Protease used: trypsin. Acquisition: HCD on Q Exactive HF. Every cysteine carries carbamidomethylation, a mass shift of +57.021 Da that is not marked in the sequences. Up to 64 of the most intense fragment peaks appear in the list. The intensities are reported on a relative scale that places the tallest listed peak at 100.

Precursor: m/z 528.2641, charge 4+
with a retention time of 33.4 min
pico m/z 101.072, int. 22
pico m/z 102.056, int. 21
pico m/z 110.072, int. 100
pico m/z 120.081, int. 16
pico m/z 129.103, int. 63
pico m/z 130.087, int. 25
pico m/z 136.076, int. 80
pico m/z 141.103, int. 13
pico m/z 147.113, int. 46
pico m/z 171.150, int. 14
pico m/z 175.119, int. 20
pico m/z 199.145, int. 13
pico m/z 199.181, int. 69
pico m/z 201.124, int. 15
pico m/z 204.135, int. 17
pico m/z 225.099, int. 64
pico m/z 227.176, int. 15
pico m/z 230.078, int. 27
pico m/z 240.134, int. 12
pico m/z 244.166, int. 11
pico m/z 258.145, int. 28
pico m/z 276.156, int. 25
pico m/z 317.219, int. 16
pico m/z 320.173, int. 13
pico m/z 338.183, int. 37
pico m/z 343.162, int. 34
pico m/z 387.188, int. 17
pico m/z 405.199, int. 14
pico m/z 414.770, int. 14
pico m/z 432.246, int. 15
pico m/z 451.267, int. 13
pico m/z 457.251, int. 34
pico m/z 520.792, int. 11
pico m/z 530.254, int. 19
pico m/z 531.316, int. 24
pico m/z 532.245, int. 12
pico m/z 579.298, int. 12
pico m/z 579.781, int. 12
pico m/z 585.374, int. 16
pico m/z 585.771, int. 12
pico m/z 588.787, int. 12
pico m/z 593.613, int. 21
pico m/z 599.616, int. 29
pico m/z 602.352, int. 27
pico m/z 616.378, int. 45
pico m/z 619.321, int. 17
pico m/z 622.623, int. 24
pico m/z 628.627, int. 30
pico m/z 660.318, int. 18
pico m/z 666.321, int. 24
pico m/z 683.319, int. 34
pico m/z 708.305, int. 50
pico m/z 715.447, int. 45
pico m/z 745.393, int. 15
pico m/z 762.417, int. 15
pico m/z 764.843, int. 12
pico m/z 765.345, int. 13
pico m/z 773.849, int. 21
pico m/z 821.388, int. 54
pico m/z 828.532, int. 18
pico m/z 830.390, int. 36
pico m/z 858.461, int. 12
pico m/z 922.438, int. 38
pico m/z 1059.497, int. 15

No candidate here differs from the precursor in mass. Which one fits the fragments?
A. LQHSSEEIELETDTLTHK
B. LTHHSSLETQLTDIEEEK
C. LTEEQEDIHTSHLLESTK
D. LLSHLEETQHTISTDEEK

Which one? D, LLSHLEETQHTISTDEEK.

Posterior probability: 0.99
Assigned peaks:
101.072  immonium Q
102.056  immonium E
110.072  immonium H
129.103  y1-H2O
130.087  y1-NH3
147.113  y1
199.181  a2
201.124  int(LS)
225.099  int(SH)
227.176  b2
258.145  y2-H2O
276.156  y2
320.173  int(LSH-H2O)
338.183  int(LSH)
387.188  y3-H2O
405.199  y3
451.267  b4
530.254  y9^2
585.771  y10-NH3^2
599.616  y15^3
628.627  y16^3
666.321  y17^3
708.305  y6
745.393  b13^2
764.843  y13-H2O^2
765.345  y13-H2O^2 isotope
773.849  y13^2
821.388  y7
830.390  y14^2
922.438  y8
1059.497  y9